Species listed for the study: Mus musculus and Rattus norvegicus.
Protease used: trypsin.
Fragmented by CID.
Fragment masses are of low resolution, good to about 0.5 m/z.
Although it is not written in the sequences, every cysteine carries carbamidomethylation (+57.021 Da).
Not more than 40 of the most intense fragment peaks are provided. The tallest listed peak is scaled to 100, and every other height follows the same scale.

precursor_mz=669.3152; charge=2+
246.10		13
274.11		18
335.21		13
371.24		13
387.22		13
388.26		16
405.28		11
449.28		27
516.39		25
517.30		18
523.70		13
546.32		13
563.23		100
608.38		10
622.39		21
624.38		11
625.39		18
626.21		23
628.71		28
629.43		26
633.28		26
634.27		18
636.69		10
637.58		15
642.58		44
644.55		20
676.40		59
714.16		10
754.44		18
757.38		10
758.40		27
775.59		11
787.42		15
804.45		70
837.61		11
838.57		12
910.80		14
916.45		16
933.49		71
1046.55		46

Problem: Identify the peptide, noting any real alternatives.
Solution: {"QYIEQLNNCR": "very strong, 99%"}

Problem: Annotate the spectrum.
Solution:
- y2 +CR, 335.21
- y3 +N, 449.28
- y4 +N, 563.23
- y5 +L, 676.40
- y6 +Q, 804.45
- y7 +E, 933.49
- y8 +I, 1046.55
- b3 +QYI, 405.28
- b6 +EQL, 775.59
- y4-NH3, 546.32
- y6-NH3, 787.42
- y7-NH3, 916.45
- b2-H2O, 274.11
- b3-H2O, 387.22
- b3-NH3, 388.26
- b4-H2O, 516.39
- b6-H2O, 757.38
- b6-NH3, 758.40

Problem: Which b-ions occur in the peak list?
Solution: b3 and b6.

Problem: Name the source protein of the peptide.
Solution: Bridge-like lipid transfer protein family member 1 (Bltp1, A2AAE1, Mus musculus), residues 1045 to 1054.

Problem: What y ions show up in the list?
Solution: y2, y3, y4, y5, y6, y7 and y8.

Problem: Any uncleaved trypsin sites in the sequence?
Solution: No missed sites.